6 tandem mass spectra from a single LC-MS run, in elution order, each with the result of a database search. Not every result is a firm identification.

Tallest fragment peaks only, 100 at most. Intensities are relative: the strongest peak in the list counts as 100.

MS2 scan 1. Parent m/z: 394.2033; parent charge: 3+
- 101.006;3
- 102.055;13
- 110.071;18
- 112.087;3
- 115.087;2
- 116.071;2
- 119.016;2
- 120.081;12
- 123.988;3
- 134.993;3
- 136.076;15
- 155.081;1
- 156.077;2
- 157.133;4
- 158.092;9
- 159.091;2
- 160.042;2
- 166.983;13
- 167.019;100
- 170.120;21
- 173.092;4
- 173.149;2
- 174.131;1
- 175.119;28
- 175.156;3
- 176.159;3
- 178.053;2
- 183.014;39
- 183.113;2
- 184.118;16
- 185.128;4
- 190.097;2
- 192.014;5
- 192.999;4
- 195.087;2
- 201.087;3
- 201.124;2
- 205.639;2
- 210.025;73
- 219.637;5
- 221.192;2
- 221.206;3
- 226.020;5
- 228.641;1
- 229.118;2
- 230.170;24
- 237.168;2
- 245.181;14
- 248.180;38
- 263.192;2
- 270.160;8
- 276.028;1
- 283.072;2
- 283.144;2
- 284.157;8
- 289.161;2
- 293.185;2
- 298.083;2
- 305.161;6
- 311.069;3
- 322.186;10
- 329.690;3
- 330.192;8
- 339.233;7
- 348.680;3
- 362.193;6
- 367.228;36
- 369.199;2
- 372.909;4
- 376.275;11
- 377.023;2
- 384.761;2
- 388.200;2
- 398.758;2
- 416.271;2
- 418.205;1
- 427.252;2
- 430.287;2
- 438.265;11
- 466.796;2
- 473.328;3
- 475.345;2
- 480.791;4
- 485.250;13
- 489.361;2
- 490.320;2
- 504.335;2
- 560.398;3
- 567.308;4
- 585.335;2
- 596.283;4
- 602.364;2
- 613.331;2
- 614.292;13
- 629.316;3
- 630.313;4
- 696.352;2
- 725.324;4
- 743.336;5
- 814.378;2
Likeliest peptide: [TMT6plex]-HAEQ[Deamidated]YFR (secure, 99%)
Peak annotations: 102.055 immonium E | 110.071 immonium H | 112.087 immonium R-NH3 | 120.081 immonium F | 136.076 immonium Y | 158.092 y1-NH3+ | 175.119 y1+ | 184.118 b1++ | 219.637 b2++ | 230.170 cleaved tag | 284.157 b3++ | 305.161 y2-NH3+ | 322.186 y2+ | 339.233 a1+ | 348.680 b4++ | 367.228 b1+ | 388.200 precursor-H2O+++ | 438.265 b2+ | 485.250 y3+ | 567.308 b3+ | 596.283 y4-H2O+ | 614.292 y4+ | 696.352 b4+ | 725.324 y5-H2O+ | 743.336 y5+ | 814.378 y6+

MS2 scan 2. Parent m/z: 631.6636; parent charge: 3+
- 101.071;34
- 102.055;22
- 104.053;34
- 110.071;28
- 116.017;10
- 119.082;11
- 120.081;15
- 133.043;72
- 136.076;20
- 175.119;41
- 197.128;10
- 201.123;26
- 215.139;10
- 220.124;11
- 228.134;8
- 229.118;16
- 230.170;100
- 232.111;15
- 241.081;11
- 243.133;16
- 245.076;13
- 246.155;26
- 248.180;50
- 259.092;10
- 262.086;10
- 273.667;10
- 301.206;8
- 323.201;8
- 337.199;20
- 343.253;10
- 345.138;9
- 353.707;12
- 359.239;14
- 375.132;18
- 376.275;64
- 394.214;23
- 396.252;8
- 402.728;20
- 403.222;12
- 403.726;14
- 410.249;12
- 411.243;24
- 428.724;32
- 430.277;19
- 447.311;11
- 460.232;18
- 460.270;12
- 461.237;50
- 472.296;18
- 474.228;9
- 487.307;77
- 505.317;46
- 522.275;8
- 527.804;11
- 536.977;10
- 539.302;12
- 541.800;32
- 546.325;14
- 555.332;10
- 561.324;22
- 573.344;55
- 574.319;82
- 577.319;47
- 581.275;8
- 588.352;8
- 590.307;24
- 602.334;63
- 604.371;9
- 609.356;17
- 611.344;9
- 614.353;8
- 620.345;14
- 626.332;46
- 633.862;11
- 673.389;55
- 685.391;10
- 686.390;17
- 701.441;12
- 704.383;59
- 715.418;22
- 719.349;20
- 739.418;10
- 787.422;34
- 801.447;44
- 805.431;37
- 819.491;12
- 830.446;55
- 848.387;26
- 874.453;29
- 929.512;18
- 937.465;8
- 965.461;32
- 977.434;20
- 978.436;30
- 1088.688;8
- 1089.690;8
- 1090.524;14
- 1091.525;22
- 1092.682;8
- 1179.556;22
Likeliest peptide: [TMT6plex]-AC[Carbamidomethyl]LVQLEEEC[Carbamidomethyl]ALAR with an M+2 precursor (secure, 99%)
Peak annotations: 101.071 immonium Q | 102.055 immonium E | 133.043 immonium C(cam) | 175.119 y1+ | 230.170 cleaved tag | 246.155 y2+ | 301.206 b1+ | 359.239 y3+ | 430.277 y4+ | 461.237 b2+ | 546.325 a3+ | 574.319 b3+ | 590.307 y5+ | 673.389 b4+ | 719.349 y6+ | 801.447 b5+ | 848.387 y7+ | 977.434 y8+ | 978.436 y8+ iso1 | 1090.524 y9+ | 1091.525 y9+ iso1

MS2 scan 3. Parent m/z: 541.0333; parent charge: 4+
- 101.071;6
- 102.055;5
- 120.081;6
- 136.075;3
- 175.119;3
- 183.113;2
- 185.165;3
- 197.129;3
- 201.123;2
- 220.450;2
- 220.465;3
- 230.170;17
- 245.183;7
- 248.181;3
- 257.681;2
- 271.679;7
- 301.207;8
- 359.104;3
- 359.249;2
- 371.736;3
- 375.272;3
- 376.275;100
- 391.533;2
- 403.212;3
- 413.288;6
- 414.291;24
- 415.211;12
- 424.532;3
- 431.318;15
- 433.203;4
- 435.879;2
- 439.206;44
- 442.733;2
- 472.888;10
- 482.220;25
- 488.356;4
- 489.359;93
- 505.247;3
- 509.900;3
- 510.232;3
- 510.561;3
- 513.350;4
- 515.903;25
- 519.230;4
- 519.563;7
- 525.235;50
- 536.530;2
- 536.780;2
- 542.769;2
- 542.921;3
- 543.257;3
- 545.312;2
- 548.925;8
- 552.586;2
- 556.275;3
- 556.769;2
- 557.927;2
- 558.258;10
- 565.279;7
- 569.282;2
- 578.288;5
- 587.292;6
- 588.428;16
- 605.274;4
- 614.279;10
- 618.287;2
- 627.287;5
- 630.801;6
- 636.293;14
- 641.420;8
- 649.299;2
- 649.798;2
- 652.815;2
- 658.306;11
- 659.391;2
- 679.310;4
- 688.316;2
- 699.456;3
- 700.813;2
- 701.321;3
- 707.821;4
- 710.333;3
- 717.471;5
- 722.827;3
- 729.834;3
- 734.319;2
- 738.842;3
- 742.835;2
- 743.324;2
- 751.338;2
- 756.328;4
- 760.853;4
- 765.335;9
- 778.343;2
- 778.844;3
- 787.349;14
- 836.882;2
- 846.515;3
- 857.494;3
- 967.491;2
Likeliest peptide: [TMT6plex]-ALQVTDGTFDEEVLK[TMT6plex] and a calcium ion in place of two protons (+37.947 Da), position not fixed by the fragments (probable, 90%)
Peak annotations: 101.071 immonium Q | 102.055 immonium E | 120.081 immonium F | 230.170 cleaved tag | 245.183 y2++ | 301.207 b1+ | 359.249 y1-NH3+ | 376.275 y1+ | 414.291 b2+ | 489.359 y2+ | 536.530 precursor-H2O++++ | 536.780 precursor-NH3++++ | 588.428 y3+ | 641.420 b4+ | 652.815 y9++ | 699.456 y4-H2O+ | 701.321 y10-H2O++ | 710.333 y10++ | 717.471 y4+ | 760.853 y11++ | 846.515 y5+ | 857.494 b6+

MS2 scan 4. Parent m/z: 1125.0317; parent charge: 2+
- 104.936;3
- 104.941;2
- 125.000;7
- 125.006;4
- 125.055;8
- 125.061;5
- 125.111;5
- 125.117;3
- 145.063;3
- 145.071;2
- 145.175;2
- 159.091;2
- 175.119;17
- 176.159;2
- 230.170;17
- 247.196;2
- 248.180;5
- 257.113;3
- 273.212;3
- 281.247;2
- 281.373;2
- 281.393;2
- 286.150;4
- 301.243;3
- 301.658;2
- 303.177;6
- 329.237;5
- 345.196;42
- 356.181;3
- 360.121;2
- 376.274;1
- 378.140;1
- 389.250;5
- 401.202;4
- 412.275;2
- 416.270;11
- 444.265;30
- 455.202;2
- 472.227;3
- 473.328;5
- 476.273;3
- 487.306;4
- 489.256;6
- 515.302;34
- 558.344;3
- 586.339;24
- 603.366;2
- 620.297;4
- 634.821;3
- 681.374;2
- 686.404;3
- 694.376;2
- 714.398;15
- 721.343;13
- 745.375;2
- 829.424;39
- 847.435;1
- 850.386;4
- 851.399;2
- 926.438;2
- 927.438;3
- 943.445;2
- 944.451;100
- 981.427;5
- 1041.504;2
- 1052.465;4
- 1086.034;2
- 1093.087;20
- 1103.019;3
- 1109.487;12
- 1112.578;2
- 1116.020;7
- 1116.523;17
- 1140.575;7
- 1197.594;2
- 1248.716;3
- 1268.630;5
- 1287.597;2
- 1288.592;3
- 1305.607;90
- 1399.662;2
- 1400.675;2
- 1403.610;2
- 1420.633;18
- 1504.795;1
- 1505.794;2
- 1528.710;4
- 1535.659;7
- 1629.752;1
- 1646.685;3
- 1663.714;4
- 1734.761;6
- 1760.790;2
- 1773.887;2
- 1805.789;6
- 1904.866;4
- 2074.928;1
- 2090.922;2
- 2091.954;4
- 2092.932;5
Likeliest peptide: [TMT6plex]-DVAAQDDPVGAMETMWQR (secure, 99%)
Peak annotations: 159.091 immonium W | 175.119 y1+ | 230.170 cleaved tag | 286.150 y2-NH3+ | 303.177 y2+ | 345.196 b1+ | 416.270 a2+ | 444.265 b2+ | 472.227 y3-NH3+ | 487.306 a3+ | 489.256 y3+ | 515.302 b3+ | 558.344 a4+ | 586.339 b4+ | 620.297 y4+ | 686.404 a5+ | 714.398 b5+ | 721.343 y5+ | 829.424 b6+ | 850.386 y6+ | 926.438 b7-H2O+ | 944.451 b7+ | 981.427 y7+ | 1041.504 b8+ | 1052.465 y8+ | 1109.487 y9+ | 1112.578 a9+ | 1116.020 precursor-H2O++ | 1116.523 precursor-NH3++ | 1140.575 b9+ | 1197.594 b10+ | 1268.630 b11+ | 1287.597 y11-H2O+ | 1288.592 y11-H2O+ iso1 | 1305.607 y11+ | 1399.662 b12+ | 1400.675 b12+ iso1 | 1403.610 y12-NH3+ | 1420.633 y12+ | 1528.710 b13+ | 1535.659 y13+ | 1629.752 b14+ | 1646.685 y14-NH3+ | 1663.714 y14+ | 1734.761 y15+ | 1760.790 b15+ | 1805.789 y16+ | 1904.866 y17+ | 2074.928 b17+

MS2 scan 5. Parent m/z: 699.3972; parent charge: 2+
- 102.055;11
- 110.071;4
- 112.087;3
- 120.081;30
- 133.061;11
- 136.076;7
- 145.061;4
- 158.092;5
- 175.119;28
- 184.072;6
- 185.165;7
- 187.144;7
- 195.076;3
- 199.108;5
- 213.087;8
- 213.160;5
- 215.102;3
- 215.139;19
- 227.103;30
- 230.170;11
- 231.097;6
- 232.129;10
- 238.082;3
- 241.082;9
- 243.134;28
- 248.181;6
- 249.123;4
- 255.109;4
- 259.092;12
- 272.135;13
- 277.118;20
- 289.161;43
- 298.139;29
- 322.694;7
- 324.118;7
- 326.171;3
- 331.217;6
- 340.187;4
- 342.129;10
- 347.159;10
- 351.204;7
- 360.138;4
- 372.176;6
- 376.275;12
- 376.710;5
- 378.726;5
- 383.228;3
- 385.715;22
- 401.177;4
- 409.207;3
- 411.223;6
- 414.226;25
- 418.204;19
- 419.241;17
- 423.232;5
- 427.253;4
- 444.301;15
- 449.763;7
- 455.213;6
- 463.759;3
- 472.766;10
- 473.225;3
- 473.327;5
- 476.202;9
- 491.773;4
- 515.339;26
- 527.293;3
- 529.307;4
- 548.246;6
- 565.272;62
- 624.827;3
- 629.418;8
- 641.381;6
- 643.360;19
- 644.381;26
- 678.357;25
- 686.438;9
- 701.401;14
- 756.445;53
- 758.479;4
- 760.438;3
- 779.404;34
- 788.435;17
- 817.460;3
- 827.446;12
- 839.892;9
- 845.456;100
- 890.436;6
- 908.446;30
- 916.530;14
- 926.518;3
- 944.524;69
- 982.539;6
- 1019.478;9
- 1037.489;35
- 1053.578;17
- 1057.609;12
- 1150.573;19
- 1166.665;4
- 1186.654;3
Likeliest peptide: [TMT6plex]-NEGILPEALVN (favoured, 80%)
Peak annotations: 102.055 immonium E | 133.061 y1+ | 215.102 y2-NH3+ | 230.170 cleaved tag | 232.129 y2+ | 643.360 b4+ | 756.445 b5+ | 982.539 b7+ | 1053.578 b8+ | 1166.665 b9+

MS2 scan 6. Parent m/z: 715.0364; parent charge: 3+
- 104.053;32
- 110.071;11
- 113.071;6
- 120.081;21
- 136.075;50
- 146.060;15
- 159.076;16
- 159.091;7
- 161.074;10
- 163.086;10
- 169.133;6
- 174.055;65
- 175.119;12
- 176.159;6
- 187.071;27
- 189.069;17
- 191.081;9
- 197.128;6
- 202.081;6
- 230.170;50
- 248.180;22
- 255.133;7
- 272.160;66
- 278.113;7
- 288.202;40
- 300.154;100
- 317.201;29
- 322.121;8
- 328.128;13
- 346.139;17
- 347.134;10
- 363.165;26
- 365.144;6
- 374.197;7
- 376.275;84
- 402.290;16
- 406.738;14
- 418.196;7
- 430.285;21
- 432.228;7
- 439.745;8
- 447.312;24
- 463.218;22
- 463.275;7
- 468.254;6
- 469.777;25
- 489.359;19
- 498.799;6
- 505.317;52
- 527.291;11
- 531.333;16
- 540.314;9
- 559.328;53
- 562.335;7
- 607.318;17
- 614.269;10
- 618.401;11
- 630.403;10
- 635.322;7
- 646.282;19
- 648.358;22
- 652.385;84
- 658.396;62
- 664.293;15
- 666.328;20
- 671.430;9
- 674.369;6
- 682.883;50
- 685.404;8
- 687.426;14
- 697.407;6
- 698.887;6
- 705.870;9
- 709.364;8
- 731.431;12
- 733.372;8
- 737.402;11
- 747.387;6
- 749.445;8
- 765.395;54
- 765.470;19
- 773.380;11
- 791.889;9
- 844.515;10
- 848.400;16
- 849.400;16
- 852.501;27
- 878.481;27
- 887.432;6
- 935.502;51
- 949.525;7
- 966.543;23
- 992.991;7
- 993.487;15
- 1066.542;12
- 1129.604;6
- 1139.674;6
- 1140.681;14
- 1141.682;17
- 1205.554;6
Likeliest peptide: none found

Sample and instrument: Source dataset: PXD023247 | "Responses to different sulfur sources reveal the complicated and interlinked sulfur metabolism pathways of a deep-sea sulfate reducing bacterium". Sample organism: Oceanidesulfovibrio marinus. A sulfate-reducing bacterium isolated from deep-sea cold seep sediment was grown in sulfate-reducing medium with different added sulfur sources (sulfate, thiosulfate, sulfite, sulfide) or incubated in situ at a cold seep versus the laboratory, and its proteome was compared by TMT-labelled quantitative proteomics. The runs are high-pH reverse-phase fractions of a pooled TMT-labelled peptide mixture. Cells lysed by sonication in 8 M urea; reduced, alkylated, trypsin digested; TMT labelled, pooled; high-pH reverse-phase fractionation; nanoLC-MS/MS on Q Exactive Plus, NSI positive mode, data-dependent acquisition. Sample details: run type: fraction series; strain: CS1; material: cells. Digestion: trypsin. MS2 spectra: HCD, acquired on Q Exactive Plus.